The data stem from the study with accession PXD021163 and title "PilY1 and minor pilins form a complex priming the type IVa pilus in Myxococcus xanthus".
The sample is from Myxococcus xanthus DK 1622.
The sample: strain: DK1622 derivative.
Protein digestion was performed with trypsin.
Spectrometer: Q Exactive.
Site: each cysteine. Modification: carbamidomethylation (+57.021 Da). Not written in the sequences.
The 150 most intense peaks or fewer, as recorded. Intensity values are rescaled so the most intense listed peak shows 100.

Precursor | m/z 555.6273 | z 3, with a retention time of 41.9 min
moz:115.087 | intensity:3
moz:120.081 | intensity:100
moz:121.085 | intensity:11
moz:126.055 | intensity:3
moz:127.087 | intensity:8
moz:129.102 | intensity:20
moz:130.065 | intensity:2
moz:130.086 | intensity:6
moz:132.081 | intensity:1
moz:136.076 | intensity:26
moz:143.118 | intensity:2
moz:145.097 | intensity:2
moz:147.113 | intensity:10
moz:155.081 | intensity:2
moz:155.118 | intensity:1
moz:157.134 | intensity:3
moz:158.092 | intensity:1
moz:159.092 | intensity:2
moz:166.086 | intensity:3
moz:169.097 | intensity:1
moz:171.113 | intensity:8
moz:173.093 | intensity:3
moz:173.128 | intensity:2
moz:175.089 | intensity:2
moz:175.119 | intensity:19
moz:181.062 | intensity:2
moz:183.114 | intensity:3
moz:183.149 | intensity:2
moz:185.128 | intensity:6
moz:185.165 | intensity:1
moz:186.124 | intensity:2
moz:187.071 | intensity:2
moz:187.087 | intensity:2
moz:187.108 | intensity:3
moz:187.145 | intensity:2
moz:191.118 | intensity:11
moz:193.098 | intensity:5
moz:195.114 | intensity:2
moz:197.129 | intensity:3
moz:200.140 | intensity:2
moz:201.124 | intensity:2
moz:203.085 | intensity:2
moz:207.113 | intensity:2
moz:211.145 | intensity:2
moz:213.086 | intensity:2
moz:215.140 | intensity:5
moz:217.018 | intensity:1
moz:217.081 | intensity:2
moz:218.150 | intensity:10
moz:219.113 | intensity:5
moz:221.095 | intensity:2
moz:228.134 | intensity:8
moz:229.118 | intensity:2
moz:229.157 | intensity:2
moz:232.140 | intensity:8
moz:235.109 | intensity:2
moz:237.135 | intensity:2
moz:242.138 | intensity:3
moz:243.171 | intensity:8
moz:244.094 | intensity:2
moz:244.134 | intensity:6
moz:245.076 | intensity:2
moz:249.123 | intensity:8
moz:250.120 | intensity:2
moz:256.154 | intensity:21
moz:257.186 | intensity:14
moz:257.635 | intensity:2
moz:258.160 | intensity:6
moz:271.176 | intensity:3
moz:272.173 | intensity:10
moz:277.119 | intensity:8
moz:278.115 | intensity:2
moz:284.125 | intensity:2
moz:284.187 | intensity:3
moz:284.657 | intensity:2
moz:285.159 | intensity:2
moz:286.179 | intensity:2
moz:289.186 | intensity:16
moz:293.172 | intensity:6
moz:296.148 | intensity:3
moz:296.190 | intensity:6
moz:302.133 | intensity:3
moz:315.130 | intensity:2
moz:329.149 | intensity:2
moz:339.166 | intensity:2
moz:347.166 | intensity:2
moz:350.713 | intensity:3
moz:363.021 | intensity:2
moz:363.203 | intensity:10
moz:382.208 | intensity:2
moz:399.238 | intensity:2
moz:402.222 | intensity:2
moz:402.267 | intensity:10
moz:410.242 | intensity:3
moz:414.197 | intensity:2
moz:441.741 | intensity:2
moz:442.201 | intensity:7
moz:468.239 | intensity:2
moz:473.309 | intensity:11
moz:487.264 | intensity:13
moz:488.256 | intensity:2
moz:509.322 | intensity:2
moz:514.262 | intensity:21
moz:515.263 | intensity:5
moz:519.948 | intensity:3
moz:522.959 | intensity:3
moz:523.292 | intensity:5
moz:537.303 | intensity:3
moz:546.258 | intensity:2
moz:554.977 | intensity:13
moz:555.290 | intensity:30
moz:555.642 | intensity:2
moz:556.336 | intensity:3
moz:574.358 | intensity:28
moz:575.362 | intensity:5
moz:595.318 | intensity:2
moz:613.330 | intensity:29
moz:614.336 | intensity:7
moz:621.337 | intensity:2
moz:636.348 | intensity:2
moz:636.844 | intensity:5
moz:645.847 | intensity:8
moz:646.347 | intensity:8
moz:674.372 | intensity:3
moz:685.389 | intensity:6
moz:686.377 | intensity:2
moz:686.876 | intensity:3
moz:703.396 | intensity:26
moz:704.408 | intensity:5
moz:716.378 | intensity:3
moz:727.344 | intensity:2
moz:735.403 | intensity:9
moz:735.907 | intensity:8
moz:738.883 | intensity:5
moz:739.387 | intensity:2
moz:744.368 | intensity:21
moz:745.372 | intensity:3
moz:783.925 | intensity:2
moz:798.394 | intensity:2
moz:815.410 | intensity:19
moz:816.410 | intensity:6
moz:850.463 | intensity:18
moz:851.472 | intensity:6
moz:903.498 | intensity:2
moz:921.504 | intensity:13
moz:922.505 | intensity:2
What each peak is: 147.113 (y1) | 218.150 (y2) | 289.186 (y3) | 145.097 (y3++) | 402.267 (y4) | 473.309 (y5) | 574.358 (y6) | 703.396 (y7) | 850.463 (y8) | 921.504 (y9) | 200.140 (b2) | 271.176 (b3) | 399.238 (b4) | 514.262 (b5) | 257.635 (b5++) | 613.330 (b6) | 744.368 (b7) | 815.410 (b8) | 546.258 (b10++) | 129.102 (y1-H2O) | 130.086 (y1-NH3) | 201.124 (y2-NH3) | 685.389 (y7-H2O) | 686.377 (y7-NH3) | 903.498 (y9-H2O) | 183.114 (b2-NH3) | 127.087 (b3-H2O++) | 382.208 (b4-NH3) | 191.118 (b4-H2O++) | 249.123 (b5-NH3++) | 595.318 (b6-H2O) | 727.344 (b7-NH3) | 798.394 (b8-NH3) | 716.378 (a7) | 155.081 (int. TA-H2O) | 157.134 (int. AL-CO) | 173.093 (int. TA) | 175.089 (int. MA-CO) | 185.128 (int. AL) | 203.085 (int. MA) | 219.113 (int. AF) | 244.094 (int. QD) | 277.119 (int. FE) | 284.125 (int. ETA-H2O) | 302.133 (int. ETA) | 315.130 (int. AQD) | 414.197 (int. AQDV) | 120.081 (immonium F) | 121.085 (immonium F isotope) | 515.263 (b5 isotope) | 575.362 (y6 isotope) | 614.336 (b6 isotope) | 745.372 (b7 isotope) | 816.410 (b8 isotope) | 851.472 (y8 isotope) | 922.505 (y9 isotope)
Best match: KAAQDVMAFETALAAK (99%)
Calculated monoisotopic mass: 1663.8603 Da; Mass error: -0.2 ppm; Intensity explained: 55%; Organism: Myxococcus xanthus; Residues whose order the peaks leave open: K1-A2